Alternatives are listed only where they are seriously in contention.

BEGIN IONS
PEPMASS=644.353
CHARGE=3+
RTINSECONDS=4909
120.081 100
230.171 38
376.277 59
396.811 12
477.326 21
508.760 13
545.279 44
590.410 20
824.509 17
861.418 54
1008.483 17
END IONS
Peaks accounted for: 376.277 is y1, 477.326 is y2, 590.410 is y3, 824.509 is y5, 545.279 is b3, 861.418 is b6, 1008.483 is b7, 120.081 is immonium F, 230.171 is tag ion
Call: (+229.16)-EADTTNFVSFITK(+229.16) [confident, 99%]
Chemical formula: C82[13C]8H141N17[15N]2O27 | Monoisotopic mass: 1930.0453 Da | Explained intensity: 94% | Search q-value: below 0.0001 | Species: Danio rerio | Residues the ladder does not order: E1-D3, T4-N6, S9-F10

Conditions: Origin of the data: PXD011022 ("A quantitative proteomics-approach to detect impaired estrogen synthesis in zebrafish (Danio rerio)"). In terms of species, the sample is from Danio rerio. Recorded for this sample: material: testis; time: 21 days exposure. Protein cleavage by trypsin. Note that the instrument was Q Exactive.